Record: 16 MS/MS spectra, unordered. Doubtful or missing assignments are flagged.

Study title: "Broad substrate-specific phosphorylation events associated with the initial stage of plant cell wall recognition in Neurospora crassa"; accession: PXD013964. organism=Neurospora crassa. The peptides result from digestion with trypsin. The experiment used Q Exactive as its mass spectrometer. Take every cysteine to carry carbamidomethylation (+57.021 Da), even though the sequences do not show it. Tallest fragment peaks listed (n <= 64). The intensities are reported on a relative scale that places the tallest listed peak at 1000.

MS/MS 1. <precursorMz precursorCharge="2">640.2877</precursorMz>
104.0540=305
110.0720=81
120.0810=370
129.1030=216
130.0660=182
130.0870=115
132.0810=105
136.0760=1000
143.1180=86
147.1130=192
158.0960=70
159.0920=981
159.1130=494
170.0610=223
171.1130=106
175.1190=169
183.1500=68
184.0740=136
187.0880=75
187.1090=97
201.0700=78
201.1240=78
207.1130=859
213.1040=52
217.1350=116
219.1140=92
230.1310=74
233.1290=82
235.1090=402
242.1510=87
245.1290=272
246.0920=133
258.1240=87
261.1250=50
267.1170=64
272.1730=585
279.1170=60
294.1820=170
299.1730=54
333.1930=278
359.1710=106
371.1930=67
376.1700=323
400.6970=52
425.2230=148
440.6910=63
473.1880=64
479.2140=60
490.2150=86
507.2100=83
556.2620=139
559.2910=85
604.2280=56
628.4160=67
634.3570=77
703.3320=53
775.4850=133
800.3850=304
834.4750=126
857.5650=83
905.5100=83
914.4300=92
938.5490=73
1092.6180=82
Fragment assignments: 147.11 -> y_1, 294.18 -> y_2, 425.22 -> y_3, 556.26 -> y_4, 703.33 -> y_5, 800.39 -> y_6, 400.70 -> y_6++, 914.43 -> y_7, 235.11 -> b_2, 129.10 -> y_1-H2O, 130.09 -> y_1-NH3, 207.11 -> a_2, 359.17 -> internal NPF, 376.17 -> internal PFM, 490.22 -> internal MNPF, 507.21 -> internal PFMM, 104.05 -> imm. M, 120.08 -> imm. F, 136.08 -> imm. Y
Peptide candidates:
1) AYMNPFMMFK - 0.99
From protein: Sec23/Sec24 family protein (NCU06868, Q7S0J9)

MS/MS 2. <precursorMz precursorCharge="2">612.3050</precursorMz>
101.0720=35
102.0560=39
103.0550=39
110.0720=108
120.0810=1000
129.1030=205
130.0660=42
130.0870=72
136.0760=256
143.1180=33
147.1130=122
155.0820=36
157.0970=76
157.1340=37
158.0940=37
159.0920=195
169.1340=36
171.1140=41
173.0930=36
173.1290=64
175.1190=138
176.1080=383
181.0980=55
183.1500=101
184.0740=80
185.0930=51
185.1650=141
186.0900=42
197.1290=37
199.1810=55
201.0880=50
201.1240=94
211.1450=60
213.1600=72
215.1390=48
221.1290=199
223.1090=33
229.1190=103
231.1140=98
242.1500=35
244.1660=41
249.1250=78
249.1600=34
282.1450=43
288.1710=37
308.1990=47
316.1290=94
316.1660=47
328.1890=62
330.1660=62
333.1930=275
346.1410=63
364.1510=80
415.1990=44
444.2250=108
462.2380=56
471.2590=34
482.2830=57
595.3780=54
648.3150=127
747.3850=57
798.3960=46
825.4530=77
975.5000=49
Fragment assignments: 147.11 -> y_1, 333.19 -> y_2, 462.24 -> y_3, 648.32 -> y_4, 747.39 -> y_5, 975.50 -> y_7, 249.13 -> b_2, 364.15 -> b_3, 129.10 -> y_1-H2O, 130.09 -> y_1-NH3, 316.17 -> y_2-NH3, 444.23 -> y_3-H2O, 231.11 -> b_2-H2O, 346.14 -> b_3-H2O, 221.13 -> a_2, 185.17 -> internal LV-CO, 201.12 -> internal DL-CO, 213.16 -> internal LV, 229.12 -> internal DL, 316.13 -> internal WE, 328.19 -> internal DLV, 330.17 -> internal TDL, 415.20 -> internal VWE, 102.06 -> imm. E, 120.08 -> imm. F, 159.09 -> imm. W
Peptide candidates:
1) FTDLVWEWK - 0.99
From protein: Valine--tRNA ligase, mitochondrial (cyt-20, P28350)

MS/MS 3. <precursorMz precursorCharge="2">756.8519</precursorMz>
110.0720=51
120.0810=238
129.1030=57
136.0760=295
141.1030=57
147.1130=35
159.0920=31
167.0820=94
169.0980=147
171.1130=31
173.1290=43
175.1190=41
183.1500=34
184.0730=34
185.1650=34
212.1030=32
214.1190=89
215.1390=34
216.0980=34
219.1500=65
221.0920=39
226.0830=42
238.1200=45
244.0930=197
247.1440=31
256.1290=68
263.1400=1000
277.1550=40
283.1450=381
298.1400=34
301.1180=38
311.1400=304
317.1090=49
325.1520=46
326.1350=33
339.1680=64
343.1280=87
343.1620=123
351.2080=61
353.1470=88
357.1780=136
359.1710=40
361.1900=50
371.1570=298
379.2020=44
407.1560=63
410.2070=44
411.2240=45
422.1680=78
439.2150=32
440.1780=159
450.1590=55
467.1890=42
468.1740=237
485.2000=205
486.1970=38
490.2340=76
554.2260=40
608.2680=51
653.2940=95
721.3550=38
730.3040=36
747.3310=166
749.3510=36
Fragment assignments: 263.14 -> y_2, 747.33 -> y_7, 311.14 -> b_2, 410.21 -> b_3, 653.29 -> b_5, 359.17 -> y_3-H2O, 730.30 -> y_7-NH3, 749.35 -> b_6-NH3, 283.15 -> a_2, 141.10 -> internal PA-CO, 169.10 -> internal PA, 212.10 -> internal NP, 214.12 -> internal VN, 216.10 -> internal NE-CO, 219.15 -> internal FV-CO, 226.08 -> internal NE-H2O, 238.12 -> internal PAS-H2O, 244.09 -> internal NE, 247.14 -> internal FV, 256.13 -> internal PAS, 317.11 -> internal SDN, 325.15 -> internal VNE-H2O, 339.17 -> internal NEI-H2O, 343.16 -> internal VNE, 357.18 -> internal NEI, 361.19 -> internal FVN, 371.16 -> internal PASD, 411.22 -> internal EIPA, 485.20 -> internal PASDN, 490.23 -> internal FVNE, 120.08 -> imm. F, 136.08 -> imm. Y
Peptide candidates:
1) YFVNEIPASDNPF - 0.90
From protein: Cytochrome b-c1 complex subunit 10, mitochondrial (NCU16844, V5IP95)

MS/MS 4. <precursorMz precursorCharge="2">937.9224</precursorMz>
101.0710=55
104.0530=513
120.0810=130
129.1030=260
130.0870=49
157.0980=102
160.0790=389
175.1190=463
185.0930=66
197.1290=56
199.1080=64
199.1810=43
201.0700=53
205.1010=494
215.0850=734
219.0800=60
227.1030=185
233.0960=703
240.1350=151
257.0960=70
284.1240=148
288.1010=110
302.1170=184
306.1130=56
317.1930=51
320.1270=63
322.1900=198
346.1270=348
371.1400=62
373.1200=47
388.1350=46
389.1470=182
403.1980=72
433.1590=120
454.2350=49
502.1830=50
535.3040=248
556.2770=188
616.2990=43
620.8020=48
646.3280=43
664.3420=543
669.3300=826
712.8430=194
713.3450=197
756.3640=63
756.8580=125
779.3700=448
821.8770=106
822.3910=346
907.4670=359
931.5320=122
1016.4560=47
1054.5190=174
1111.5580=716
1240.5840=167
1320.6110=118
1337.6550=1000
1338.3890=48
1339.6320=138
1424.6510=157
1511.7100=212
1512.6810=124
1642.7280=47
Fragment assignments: 175.12 -> y_1, 322.19 -> y_2, 535.30 -> y_4, 664.34 -> y_5, 779.37 -> y_6, 907.47 -> y_7, 1054.52 -> y_8, 1111.56 -> y_9, 556.28 -> y_9++, 1240.58 -> y_10, 620.80 -> y_10++, 1337.66 -> y_11, 669.33 -> y_11++, 712.84 -> y_12++, 1511.71 -> y_13, 756.36 -> y_13++, 1642.73 -> y_14, 821.88 -> y_14++, 233.10 -> b_2, 646.33 -> y_5-H2O, 1320.61 -> y_11-NH3, 215.09 -> b_2-H2O, 346.13 -> b_3-H2O, 433.16 -> b_4-H2O, 205.10 -> a_2, 157.10 -> internal SP-CO, 185.09 -> internal SP, 199.11 -> internal PE-CO, 201.07 -> internal MS-H2O, 219.08 -> internal MS, 227.10 -> internal PE, 284.12 -> internal PEG, 288.10 -> internal MSS-H2O, 302.12 -> internal TMS-H2O, 306.11 -> internal MSS, 320.13 -> internal TMS, 104.05 -> imm. M, 120.08 -> imm. F, 713.35 -> y_12++ M+1
Peptide candidates:
1) MTMSSPEGFKDENVFR - 0.99
From protein: glucokinase (NCU00575, Q7SF75)

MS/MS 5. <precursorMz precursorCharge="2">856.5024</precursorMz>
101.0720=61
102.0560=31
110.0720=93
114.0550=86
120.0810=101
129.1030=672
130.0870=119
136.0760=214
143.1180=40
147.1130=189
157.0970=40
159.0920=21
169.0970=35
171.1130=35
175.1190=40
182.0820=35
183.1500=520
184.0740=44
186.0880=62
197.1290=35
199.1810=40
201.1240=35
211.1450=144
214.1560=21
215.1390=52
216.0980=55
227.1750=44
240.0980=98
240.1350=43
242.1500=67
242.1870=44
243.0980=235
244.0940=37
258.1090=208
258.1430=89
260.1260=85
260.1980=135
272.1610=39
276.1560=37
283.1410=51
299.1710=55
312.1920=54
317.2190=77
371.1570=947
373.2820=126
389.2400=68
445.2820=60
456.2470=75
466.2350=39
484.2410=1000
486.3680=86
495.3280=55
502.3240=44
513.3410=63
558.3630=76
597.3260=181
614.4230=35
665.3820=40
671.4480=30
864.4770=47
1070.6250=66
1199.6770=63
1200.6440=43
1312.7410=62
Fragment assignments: 147.11 -> y_1, 260.20 -> y_2, 317.22 -> y_3, 445.28 -> y_4, 558.36 -> y_5, 671.45 -> y_6, 1070.63 -> y_10, 1199.68 -> y_11, 1312.74 -> y_12, 272.16 -> b_3, 513.34 -> b_5, 129.10 -> y_1-H2O, 130.09 -> y_1-NH3, 242.19 -> y_2-H2O, 495.33 -> b_5-H2O, 101.07 -> imm. Q, 102.06 -> imm. E
Peptide candidates:
1) TGIKIEGQDVILQGIK - 0.90
From protein: Matrix AAA protease MAP-1 (map-1, Q7RVQ0)

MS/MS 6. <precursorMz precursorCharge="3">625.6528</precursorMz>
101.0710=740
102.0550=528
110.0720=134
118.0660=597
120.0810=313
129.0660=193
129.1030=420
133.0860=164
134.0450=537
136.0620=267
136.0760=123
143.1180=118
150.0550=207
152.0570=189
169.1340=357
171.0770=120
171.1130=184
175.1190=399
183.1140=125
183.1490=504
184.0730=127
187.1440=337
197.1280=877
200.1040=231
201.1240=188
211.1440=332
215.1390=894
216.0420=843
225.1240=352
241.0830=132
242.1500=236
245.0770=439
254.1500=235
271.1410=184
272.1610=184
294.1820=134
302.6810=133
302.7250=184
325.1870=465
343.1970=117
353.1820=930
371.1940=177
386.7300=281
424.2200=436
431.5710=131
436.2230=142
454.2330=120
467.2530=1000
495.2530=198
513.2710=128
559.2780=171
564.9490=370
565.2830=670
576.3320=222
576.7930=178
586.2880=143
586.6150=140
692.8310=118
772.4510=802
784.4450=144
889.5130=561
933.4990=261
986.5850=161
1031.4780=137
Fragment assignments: 302.68 -> y_5++, 772.45 -> y_7, 386.73 -> y_7++, 197.13 -> b_2, 129.10 -> y_1-H2O, 201.12 -> y_2-NH3, 353.18 -> b_4-H3PO4, 169.13 -> a_2, 101.07 -> imm. Q
Peptide candidates:
1) VPS(ph)SKLQPADPAILCAK - 0.55
2) VPSS(ph)KLQPADPAILCAK - 0.30
Positional isomers that this scan does not fully resolve.
From protein: Uncharacterized protein (NCU04638, Q1K6H6)

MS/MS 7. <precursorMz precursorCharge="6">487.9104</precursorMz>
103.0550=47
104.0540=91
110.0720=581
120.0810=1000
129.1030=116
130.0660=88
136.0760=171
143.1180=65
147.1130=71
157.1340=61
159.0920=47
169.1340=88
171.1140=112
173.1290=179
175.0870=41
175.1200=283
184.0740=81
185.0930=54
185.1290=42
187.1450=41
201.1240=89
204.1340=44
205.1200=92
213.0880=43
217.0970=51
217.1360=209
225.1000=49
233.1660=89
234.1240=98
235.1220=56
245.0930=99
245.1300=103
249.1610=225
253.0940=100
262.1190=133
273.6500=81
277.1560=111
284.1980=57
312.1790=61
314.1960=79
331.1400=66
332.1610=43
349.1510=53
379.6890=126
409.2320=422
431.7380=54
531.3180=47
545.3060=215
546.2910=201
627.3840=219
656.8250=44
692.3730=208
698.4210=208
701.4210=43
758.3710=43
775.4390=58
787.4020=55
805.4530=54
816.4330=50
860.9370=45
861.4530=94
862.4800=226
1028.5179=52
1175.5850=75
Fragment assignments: 175.12 -> y_1, 312.18 -> y_2, 409.23 -> y_3, 205.12 -> y_3++, 546.29 -> y_4, 273.65 -> y_4++, 758.37 -> y_6, 379.69 -> y_6++, 787.40 -> y_14++, 860.94 -> y_15++, 262.12 -> b_2, 349.15 -> b_3, 245.09 -> b_2-NH3, 331.14 -> b_3-H2O, 234.12 -> a_2, 185.09 -> internal SP, 213.09 -> internal PD, 217.14 -> internal PF-CO, 225.10 -> internal DH-CO, 245.13 -> internal PF, 253.09 -> internal DH, 332.16 -> internal FSP, 104.05 -> imm. M, 110.07 -> imm. H, 120.08 -> imm. F
Peptide candidates:
1) NFSPFLMLDHFTIRPGSGFPDHPHR - 0.90
From protein: Pirin (mig-8, Q7RX22)

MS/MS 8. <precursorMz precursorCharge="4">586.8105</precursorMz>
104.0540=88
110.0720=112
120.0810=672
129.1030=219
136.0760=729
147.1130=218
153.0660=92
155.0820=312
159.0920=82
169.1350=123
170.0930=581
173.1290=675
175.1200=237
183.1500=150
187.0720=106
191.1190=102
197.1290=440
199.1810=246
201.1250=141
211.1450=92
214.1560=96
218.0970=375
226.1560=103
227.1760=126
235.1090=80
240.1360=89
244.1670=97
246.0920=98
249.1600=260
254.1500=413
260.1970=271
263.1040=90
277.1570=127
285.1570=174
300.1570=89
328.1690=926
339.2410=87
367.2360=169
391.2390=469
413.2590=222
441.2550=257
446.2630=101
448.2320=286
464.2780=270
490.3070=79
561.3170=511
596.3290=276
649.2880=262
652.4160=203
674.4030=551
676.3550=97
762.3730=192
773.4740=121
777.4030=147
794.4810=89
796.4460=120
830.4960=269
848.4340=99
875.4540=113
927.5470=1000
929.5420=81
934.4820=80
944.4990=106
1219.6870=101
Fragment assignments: 175.12 -> y_1, 596.33 -> y_5, 796.45 -> y_7, 1219.69 -> y_12, 674.40 -> y_13++, 201.13 -> b_2, 173.13 -> a_2, 110.07 -> imm. H, 120.08 -> imm. F
Peptide candidates:
1) SLFDEFEEKPIAAASIGQVHR - 0.90
From protein: ABC1 protein (stk-25, Q1K7F2)

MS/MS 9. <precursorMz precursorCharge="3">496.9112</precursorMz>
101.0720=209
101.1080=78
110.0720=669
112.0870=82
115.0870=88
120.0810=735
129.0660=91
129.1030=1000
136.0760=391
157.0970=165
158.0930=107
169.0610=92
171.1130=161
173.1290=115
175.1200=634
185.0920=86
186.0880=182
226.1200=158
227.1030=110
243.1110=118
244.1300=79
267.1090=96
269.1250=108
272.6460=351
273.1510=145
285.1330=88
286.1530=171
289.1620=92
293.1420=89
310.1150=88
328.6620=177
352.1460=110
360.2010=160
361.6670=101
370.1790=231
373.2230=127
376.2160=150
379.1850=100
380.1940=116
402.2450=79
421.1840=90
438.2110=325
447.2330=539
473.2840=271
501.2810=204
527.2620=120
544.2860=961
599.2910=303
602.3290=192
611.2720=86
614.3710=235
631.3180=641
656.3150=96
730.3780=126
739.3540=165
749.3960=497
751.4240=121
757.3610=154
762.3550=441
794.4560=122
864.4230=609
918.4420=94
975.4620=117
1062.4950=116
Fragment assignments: 175.12 -> y_1, 599.29 -> y_5, 762.36 -> y_6, 918.44 -> y_8, 975.46 -> y_9, 1062.50 -> y_10, 171.11 -> b_2, 158.09 -> y_1-NH3, 286.15 -> y_2-H2O, 611.27 -> b_8-NH3, 243.11 -> internal GQG, 101.07 -> imm. Q, 110.07 -> imm. H, 112.09 -> imm. R-NH3, 136.08 -> imm. Y
Peptide candidates:
1) IGQGASGGVYTGHER - 0.99
From protein: Serine/threonine-protein kinase ste20 (stk-4, Q7RZD3)

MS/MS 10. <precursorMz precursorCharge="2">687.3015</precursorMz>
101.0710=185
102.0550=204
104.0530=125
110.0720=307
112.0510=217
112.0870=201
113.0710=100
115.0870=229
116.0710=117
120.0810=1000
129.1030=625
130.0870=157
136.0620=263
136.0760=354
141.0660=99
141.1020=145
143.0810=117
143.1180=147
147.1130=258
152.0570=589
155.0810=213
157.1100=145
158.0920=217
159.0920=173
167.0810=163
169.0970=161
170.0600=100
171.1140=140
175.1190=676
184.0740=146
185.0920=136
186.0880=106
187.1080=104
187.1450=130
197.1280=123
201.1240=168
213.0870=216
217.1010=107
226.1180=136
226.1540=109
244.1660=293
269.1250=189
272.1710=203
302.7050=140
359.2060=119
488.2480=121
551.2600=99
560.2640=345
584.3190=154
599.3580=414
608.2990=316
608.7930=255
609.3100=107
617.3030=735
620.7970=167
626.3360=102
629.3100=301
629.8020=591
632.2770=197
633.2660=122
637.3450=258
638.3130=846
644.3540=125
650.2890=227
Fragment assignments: 175.12 -> y_1, 650.29 -> b_6, 157.11 -> y_1-H2O, 158.09 -> y_1-NH3, 626.34 -> y_5-H3PO4, 560.26 -> y_10-H3PO4++, 632.28 -> b_6-H2O, 633.27 -> b_6-NH3, 551.26 -> b_10-H3PO4++, 638.31 -> precursor-H3PO4++, 102.06 -> imm. E, 112.09 -> imm. R-NH3, 120.08 -> imm. F
Peptide candidates:
1) RSSFGDERPS(ph)R - 0.70
2) RS(ph)SFGDERPSR - 0.10
3) RSS(ph)FGDERPSR - 0.05
Positional isomers that this scan does not fully resolve.
From protein: DUF92 domain-containing protein (NCU11040, A7UWQ6)

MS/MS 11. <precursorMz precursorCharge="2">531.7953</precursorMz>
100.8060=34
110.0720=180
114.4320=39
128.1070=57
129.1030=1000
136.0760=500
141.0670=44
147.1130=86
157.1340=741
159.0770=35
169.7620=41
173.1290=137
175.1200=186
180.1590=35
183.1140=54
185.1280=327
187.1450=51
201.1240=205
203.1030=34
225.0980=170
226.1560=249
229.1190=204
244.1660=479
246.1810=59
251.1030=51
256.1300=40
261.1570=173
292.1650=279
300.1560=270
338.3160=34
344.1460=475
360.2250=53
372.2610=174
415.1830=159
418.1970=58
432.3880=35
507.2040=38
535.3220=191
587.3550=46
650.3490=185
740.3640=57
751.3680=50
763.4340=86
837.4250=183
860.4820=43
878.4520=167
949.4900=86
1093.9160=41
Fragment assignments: 147.11 -> y_1, 244.17 -> y_2, 372.26 -> y_3, 535.32 -> y_4, 650.35 -> y_5, 763.43 -> y_6, 878.45 -> y_7, 949.49 -> y_8, 185.13 -> b_2, 300.16 -> b_3, 129.10 -> y_1-H2O, 226.16 -> y_2-H2O, 157.13 -> a_2, 201.12 -> internal DL-CO, 229.12 -> internal DL, 292.17 -> internal YK, 344.15 -> internal DLD, 415.18 -> internal ADLD, 507.20 -> internal DLDY, 136.08 -> imm. Y
Peptide candidates:
1) IADLDYKPK - 0.99
From protein: GMP synthase [glutamine-hydrolyzing] (gua-3, Q7S4T9)

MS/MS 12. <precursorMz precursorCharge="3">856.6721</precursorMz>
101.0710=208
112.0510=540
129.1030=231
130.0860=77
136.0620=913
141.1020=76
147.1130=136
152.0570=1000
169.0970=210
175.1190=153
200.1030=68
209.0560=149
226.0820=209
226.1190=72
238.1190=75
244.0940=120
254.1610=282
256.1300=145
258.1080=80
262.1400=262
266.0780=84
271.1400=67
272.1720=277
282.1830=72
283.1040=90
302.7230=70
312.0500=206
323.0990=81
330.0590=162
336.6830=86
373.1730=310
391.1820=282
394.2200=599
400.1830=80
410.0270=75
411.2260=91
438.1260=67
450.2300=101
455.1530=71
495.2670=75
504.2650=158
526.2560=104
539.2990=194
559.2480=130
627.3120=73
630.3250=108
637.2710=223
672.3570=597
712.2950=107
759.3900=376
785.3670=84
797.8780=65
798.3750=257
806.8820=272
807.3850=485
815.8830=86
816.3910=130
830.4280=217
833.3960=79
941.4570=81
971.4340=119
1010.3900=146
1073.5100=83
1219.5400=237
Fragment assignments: 147.11 -> y_1, 262.14 -> y_2, 391.18 -> y_3, 504.27 -> y_4, 672.36 -> y_6, 336.68 -> y_6++, 759.39 -> y_7, 830.43 -> y_8, 1073.51 -> y_10, 226.08 -> b_2, 283.10 -> b_3, 455.15 -> b_5, 712.30 -> b_7, 129.10 -> y_1-H2O, 130.09 -> y_1-NH3, 373.17 -> y_3-H2O, 941.46 -> y_9-NH3, 209.06 -> b_2-NH3, 266.08 -> b_3-NH3, 323.10 -> b_4-NH3, 438.13 -> b_5-NH3, 1010.39 -> b_11-H3PO4, 238.12 -> internal ASP-H2O, 256.13 -> internal ASP, 282.18 -> internal PAI, 411.23 -> internal PAIE, 101.07 -> imm. Q
Peptide candidates:
1) (pyro)-QNGGDKEGS(ph)GDENGSDQASPAIEDK - 0.80
2) (pyro)-QNGGDKEGSGDENGS(ph)DQASPAIEDK - 0.20
Positional isomers that this scan does not fully resolve.
From protein: Eukaryotic translation initiation factor 5 (NCU00366, Q7RYU2)

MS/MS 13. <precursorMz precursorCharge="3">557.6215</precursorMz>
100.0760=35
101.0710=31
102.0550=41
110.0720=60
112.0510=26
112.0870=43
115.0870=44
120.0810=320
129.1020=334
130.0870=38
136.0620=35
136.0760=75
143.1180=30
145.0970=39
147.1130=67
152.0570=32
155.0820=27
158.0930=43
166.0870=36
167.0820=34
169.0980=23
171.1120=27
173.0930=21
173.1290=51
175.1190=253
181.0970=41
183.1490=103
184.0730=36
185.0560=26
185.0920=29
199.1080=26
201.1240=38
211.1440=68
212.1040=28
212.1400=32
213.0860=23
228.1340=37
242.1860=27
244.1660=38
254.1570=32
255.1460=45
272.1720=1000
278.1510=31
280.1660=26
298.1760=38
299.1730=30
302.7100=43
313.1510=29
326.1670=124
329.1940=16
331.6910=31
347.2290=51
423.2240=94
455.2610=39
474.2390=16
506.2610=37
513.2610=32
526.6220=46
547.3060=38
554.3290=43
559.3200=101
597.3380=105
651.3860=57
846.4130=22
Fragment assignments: 175.12 -> y_1, 272.17 -> y_2, 597.34 -> y_5, 299.17 -> y_5++, 242.19 -> b_2, 846.41 -> b_7, 158.09 -> y_1-NH3, 255.15 -> y_2-NH3, 554.33 -> b_5-H3PO4, 651.39 -> b_6-H3PO4, 423.22 -> internal PPLD, 101.07 -> imm. Q, 112.09 -> imm. R-NH3
Peptide candidates:
1) LKTQT(ph)PPLDPLDPR - 0.95
From protein: Uncharacterized protein (NCU06515, Q7S878)

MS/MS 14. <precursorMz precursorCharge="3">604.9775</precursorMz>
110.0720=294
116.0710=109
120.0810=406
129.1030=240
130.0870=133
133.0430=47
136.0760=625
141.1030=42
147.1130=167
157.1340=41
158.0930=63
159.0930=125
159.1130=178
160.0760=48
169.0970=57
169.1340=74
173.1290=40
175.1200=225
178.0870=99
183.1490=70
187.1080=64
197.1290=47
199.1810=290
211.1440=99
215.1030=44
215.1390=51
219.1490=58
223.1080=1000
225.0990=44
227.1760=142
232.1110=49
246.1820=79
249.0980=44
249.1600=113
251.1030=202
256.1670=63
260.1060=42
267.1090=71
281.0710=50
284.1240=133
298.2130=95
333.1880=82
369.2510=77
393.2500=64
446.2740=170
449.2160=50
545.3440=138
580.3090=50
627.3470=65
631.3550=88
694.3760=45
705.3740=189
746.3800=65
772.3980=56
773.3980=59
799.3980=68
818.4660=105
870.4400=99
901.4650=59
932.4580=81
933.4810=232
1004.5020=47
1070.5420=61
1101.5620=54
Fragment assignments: 147.11 -> y_1, 246.18 -> y_2, 393.25 -> y_3, 197.13 -> y_3++, 627.35 -> y_5, 799.40 -> y_7, 870.44 -> y_8, 1070.54 -> y_10, 251.10 -> b_2, 129.10 -> y_1-H2O, 130.09 -> y_1-NH3, 446.27 -> y_4-H2O, 773.40 -> y_14-NH3++, 223.11 -> a_2, 199.18 -> internal LL-CO, 225.10 -> internal HS, 227.18 -> internal LL, 249.10 -> internal EH-H2O, 267.11 -> internal EH, 110.07 -> imm. H, 120.08 -> imm. F, 136.08 -> imm. Y
Peptide candidates:
1) SYLLEHSIAGDYAFVK - 0.99
From protein: Succinyl-CoA:3-ketoacid-coenzyme A transferase (NCU06881, Q7S3H2)

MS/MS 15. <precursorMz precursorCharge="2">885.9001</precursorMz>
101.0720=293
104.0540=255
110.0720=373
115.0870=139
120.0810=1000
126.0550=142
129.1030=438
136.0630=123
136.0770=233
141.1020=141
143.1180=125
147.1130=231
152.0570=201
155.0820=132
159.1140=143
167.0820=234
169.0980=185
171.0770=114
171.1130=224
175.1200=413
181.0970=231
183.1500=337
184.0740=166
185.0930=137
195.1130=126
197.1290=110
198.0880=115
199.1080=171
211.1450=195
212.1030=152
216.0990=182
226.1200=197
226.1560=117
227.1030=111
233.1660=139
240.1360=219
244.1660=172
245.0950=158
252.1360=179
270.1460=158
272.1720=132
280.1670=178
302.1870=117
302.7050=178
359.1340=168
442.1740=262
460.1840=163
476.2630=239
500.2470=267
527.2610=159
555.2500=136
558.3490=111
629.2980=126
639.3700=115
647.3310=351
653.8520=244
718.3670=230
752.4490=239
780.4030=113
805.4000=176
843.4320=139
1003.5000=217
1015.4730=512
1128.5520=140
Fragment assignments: 147.11 -> y_1, 500.25 -> y_4, 629.30 -> y_5, 843.43 -> y_7, 1015.47 -> y_9, 1128.55 -> y_10, 129.10 -> y_1-H2O, 110.07 -> imm. H, 120.08 -> imm. F
Peptide candidates:
1) LS(ph)FNTIGDLTEHSEK - 0.60
2) LSFNT(ph)IGDLTEHSEK - 0.30
Positional isomers that this scan does not fully resolve.
From protein: Nucleolar GTP-binding protein 2 (nog-2, Q7SHR8)

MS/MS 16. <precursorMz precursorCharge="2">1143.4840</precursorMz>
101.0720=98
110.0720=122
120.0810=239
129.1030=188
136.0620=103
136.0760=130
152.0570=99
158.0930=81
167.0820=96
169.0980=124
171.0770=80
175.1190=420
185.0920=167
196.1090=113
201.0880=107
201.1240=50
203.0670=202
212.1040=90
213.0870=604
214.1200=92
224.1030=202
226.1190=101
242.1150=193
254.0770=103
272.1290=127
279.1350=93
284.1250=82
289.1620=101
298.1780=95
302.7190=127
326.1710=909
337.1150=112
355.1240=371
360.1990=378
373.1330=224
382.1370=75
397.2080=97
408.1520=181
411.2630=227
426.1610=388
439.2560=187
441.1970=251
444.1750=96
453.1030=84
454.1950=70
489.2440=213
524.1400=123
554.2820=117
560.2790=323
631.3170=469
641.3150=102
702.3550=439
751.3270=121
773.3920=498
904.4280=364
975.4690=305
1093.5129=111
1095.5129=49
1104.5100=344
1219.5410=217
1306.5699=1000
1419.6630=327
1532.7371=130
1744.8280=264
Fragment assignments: 175.12 -> y_1, 289.16 -> y_2, 360.20 -> y_3, 489.24 -> y_4, 560.28 -> y_5, 631.32 -> y_6, 702.36 -> y_7, 773.39 -> y_8, 904.43 -> y_9, 975.47 -> y_10, 1104.51 -> y_11, 1219.54 -> y_12, 1306.57 -> y_13, 1419.66 -> y_14, 1532.74 -> y_15, 1744.83 -> y_17, 203.07 -> b_2, 158.09 -> y_1-NH3, 373.13 -> b_4-H3PO4, 453.10 -> b_4-H2O, 444.18 -> b_5-H3PO4, 524.14 -> b_5-H2O, 169.10 -> internal AP, 185.09 -> internal PD-CO, 201.09 -> internal EA, 201.12 -> internal IS, 213.09 -> internal PD, 214.12 -> internal AAA, 284.13 -> internal APD, 326.17 -> internal PDL, 397.21 -> internal APDL, 439.26 -> internal PDLI, 641.32 -> internal PDLISD
Peptide candidates:
1) DSS(ph)TAPDLISDEAMAAAAEANR - 0.70
2) DSST(ph)APDLISDEAMAAAAEANR - 0.20
3) DS(ph)STAPDLISDEAMAAAAEANR - 0.05
Positional isomers that this scan does not fully resolve.
From protein: Protein SDA1 (NCU09488, Q7SBZ5)